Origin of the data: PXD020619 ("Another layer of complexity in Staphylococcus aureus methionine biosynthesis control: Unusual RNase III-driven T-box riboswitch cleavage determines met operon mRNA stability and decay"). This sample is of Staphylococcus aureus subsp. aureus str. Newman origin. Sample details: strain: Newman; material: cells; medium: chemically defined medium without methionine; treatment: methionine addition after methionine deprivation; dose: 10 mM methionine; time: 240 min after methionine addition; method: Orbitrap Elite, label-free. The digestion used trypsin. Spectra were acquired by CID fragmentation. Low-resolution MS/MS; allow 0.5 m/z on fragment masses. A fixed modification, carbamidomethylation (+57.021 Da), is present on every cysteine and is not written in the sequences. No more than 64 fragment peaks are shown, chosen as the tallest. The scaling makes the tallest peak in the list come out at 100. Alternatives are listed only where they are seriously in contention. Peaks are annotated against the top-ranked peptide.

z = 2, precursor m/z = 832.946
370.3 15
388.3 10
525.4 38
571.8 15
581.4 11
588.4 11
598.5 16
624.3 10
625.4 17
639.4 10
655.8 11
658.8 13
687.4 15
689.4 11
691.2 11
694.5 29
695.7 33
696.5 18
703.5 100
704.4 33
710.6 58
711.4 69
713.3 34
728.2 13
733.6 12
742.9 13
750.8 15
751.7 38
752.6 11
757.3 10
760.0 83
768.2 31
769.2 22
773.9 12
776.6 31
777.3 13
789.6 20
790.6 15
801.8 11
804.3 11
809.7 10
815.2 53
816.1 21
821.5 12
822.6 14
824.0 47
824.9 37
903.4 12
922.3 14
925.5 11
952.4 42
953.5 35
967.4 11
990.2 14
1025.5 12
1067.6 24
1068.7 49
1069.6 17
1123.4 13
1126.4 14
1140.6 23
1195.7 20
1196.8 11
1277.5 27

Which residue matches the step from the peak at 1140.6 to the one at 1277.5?
The residue mass of histidine (H) is 137.1, which matches the gap of 136.9.

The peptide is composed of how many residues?
Peptide length = 13 residues.

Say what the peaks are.
y3 388.3; y4 525.4; y5 711.4; y7 952.4; y8 1067.6; y9 1195.7; y12(2+) 776.6; b6 713.3; b9 1140.6; b10 1277.5; b11(2+) 703.5; b12(2+) 760.0; y3-H2O 370.3; b5-NH3 581.4; b5 or y9(2+) 598.5; prec-H2O(2+) 824.0; y9 isotope 1196.8

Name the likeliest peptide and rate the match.
- LNQNKDIQWHQIK - 0.99

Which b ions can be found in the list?
b6, b9, b10, b11 and b12.